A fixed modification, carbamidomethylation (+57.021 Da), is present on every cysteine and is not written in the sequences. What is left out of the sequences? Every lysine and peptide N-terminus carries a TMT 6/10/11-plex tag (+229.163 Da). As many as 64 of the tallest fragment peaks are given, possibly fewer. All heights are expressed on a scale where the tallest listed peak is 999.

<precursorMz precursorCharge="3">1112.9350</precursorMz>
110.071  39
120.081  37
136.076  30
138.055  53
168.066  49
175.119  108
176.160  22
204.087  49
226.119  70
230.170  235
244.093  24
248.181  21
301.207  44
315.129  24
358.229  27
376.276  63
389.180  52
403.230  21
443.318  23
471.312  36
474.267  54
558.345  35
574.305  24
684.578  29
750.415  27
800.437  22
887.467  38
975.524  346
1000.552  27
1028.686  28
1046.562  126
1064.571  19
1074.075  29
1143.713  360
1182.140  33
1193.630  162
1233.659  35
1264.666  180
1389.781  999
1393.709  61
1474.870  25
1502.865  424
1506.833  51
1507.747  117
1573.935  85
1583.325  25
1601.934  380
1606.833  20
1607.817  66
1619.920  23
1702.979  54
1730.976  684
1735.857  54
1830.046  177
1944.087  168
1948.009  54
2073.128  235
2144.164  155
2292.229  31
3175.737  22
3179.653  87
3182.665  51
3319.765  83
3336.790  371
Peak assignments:
- y(1), 175.119
- y(3), 403.230
- y(4), 474.267
- y(6), 750.415
- y(8), 975.524
- y(9), 1046.562
- y(10), 1193.630
- y(11), 1264.666
- y(12), 1393.709
- y(13), 1507.747
- y(14), 1606.833
- y(15), 1735.857
- y(17), 1948.009
- b(1), 301.207
- b(2), 358.229
- b(3), 471.312
- b(4), 558.345
- b(6), 1028.686
- b(7), 1143.713
- b(9), 1389.781
- b(10), 1502.865
- b(11), 1601.934
- b(12), 1730.976
- b(13), 1830.046
- b(14), 1944.087
- b(15), 2073.128
- b(16), 2144.164
- a(3), 443.318
- a(10), 1474.870
- a(11), 1573.935
- a(12), 1702.979
- precursor, 3336.790
- internal-PQ, 226.119
- internal-NE, 244.093
- internal-NEA, 315.129
- internal-PQY, 389.180
- imm. F, 120.081
- imm. Y, 136.076
- tag ion, 230.170
Rank 1: AGLSLKDMDLVEVNEAFAPQYLAVER 99%
Modifications: only the fixed ones
Share of listed intensity explained: 86%
Cleavages seen: 20 of 25
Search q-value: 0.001
From protein: 3-ketoacyl-CoA thiolase, mitochondrial (ACAA2, P42765)
Protein positions: 307-332
Protein's organism: Homo sapiens
Residues the ladder does not order: L5-K6, M8-D9, P19-Q20, Y21-L22, V24-E25

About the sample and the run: Sample species: Homo sapiens. The sample: material: esophageal biopsy; multiplexed: Barrett's esophagus, paired adjacent normal and non-Barrett's control biopsies. Proteins were cut into peptides with trypsin. The instrument was Q Exactive HF-X. Fragment peaks have been charge-reduced to 1+ wherever their charge could be determined.